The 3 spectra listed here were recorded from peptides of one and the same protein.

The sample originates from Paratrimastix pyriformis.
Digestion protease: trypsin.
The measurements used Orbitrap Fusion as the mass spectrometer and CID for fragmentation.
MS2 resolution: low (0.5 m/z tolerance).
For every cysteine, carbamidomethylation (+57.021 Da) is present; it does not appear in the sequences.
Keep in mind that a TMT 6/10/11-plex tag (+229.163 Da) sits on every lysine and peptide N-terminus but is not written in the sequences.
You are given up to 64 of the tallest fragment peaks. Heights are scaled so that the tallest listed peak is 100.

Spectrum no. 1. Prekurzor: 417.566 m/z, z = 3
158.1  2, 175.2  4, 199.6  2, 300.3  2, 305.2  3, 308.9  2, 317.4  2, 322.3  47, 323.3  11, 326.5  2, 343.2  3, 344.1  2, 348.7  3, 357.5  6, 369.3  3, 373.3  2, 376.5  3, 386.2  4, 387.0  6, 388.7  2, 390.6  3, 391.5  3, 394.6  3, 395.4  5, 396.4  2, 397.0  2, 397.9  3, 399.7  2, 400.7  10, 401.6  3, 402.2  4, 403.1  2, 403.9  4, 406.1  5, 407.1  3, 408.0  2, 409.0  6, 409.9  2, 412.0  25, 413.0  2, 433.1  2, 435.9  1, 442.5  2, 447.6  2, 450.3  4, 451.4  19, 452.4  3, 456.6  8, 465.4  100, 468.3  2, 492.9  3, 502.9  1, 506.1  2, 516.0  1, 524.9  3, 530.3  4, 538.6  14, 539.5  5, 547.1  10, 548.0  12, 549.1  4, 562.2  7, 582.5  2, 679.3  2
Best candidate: RVNNSEFR (0.98)
Peak identities: y_1 = 175.2, y_2 = 322.3, y_3 = 451.4, b_5(2+) = 400.7, b_6(2+) = 465.4, b_6-18(2+) = 456.6, b_7(2+) or y_4 = 538.6, parent-18(3+) = 412.0, y_3 M+1 = 452.4

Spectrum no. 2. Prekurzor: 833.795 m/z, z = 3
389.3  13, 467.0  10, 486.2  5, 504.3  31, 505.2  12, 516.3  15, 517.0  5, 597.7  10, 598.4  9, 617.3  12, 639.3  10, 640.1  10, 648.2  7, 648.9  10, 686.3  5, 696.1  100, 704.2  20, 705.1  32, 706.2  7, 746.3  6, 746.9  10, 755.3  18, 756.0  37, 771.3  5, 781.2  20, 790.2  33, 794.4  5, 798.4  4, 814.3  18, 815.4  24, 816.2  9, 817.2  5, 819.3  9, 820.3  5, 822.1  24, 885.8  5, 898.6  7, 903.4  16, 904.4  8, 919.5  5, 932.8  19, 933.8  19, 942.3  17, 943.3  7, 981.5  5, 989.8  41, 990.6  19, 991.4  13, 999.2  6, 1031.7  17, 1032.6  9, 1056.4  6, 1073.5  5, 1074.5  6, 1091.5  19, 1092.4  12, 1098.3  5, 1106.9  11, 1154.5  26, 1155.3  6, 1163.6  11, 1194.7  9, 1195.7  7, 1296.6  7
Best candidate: SGQGFILVYTITSAQSLDTLR (0.99)
Peak identities: y_3 = 389.3, y_4 = 504.3, y_5 = 617.3, y_8 = 903.4, y_10 = 1091.5, b_6 = 819.3, b_7(2+) = 467.0, b_8 = 1031.7, b_9 = 1194.7, b_11(2+) = 705.1, b_12(2+) = 755.3, b_15(2+) = 898.6, b_16(2+) = 942.3, b_18(2+) = 1056.4, b_19(2+) = 1106.9, b_20(2+) = 1163.6, y_4-18 = 486.2, y_6-18 = 686.3, y_7-17 = 815.4, y_10-17 = 1074.5, b_11-18(2+) = 696.1, b_13-18(2+) = 790.2, b_17-18(2+) = 989.8, y_4 M+1 = 505.2, y_7-17 M+1 = 816.2, b_6 M+1 = 820.3, y_8 M+1 = 904.4, b_8 M+1 = 1032.6, y_10 M+1 = 1092.4, b_9 M+1 = 1195.7

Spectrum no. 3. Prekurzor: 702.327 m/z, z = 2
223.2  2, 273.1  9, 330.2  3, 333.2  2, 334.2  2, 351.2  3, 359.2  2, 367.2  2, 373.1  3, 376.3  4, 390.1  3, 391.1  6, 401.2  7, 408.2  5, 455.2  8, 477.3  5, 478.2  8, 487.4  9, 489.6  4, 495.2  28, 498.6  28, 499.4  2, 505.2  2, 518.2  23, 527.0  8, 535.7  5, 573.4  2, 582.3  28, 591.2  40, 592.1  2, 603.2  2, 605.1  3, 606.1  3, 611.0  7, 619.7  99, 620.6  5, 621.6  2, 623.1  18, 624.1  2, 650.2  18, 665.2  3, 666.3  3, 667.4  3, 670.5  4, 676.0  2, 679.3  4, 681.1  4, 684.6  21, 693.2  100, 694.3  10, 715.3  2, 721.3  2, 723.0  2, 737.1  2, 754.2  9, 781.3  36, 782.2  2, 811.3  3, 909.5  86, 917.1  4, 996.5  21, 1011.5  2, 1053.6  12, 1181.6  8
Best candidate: EQYMQSGQGF (0.99)
Peak identities: y_3 = 351.2, y_4 = 408.2, y_5 = 495.2, y_6 = 623.1, y_7 = 754.2, b_2 = 487.4, b_3 = 650.2, b_4 = 781.3, b_5 = 909.5, b_6 = 996.5, b_7 = 1053.6, b_8 = 1181.6, y_3-17 = 334.2, y_4-18 = 390.1, y_4-17 = 391.1, y_5-18 = 477.3, y_5-17 = 478.2, y_6-18 = 605.1, y_6-17 = 606.1, parent-18(2+) = 693.2, y_6 M+1 = 624.1, b_4 M+1 = 782.2

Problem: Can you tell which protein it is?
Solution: Ras-related protein Rap-1 (PAPYR_7758, A0ABQ8UHZ1).

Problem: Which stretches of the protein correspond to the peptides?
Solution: EQYMQSGQGF (68-77), SGQGFILVYTITSAQSLDTLR (73-93), RVNNSEFR (165-172).

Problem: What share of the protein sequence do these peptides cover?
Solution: Sequence coverage is 18% (34 of 184 residues).